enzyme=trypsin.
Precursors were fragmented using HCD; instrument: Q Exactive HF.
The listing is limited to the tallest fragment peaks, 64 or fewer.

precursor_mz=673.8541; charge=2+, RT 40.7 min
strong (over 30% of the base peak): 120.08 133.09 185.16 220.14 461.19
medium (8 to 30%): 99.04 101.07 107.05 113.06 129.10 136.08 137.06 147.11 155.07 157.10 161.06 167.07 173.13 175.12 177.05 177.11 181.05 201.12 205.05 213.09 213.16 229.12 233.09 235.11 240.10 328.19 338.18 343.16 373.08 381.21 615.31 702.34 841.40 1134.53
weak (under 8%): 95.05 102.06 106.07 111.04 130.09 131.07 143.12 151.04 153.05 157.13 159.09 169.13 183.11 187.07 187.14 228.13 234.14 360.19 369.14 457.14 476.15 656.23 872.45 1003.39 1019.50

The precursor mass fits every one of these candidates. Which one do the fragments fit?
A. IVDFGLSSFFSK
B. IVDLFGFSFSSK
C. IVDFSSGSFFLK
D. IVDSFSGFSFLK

A fits best. Matched b and y ions by option: 10 for A, 7 for B, 6 for C and 5 for D.

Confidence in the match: confident
Interpreted peaks: imm F (120.08) | y1-H2O (129.10) | y1-NH3 (130.09) | y1 (147.11) | a2 (185.16) | b2 (213.16) | y2 (234.14) | b3 (328.19) | y6-NH3^2 (343.16) | y3 (381.21) | y5 (615.31) | y6 (702.34) | y8 (872.45) | y9 (1019.50) | y10 (1134.53)